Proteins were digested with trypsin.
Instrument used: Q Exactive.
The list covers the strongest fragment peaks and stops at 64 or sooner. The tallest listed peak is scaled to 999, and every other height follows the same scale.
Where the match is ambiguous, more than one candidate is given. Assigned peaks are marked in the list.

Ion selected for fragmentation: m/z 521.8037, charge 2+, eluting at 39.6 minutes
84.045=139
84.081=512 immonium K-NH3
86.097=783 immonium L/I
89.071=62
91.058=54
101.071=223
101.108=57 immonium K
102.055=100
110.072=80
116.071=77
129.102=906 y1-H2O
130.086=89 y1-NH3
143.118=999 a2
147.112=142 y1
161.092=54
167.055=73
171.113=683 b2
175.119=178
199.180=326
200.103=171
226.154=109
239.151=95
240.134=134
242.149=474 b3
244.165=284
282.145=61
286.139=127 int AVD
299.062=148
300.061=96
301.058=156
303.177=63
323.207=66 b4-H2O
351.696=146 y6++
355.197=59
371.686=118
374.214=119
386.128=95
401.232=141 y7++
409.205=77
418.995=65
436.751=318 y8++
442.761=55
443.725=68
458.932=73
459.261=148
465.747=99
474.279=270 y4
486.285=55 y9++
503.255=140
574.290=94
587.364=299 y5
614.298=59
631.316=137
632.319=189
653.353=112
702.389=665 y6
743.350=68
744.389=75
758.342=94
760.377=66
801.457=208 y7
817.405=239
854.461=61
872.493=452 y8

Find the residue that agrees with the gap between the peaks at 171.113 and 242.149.
The step is 71.036; alanine (A) has residue mass 71.037 and matches it.

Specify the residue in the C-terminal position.
The residue is lysine (K).

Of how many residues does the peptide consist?
Residue count: 10.

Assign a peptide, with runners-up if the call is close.
AVAVDLGNRK
Posterior probability: 99%

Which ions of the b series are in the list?
b2 and b3.

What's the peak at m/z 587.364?
What appears at m/z 587.364 is y5, namely the last 5 residues (LGNRK), charge 1+.

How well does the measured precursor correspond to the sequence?
Compared with the calculated m/z (521.8038), the error amounts to -0.2 ppm.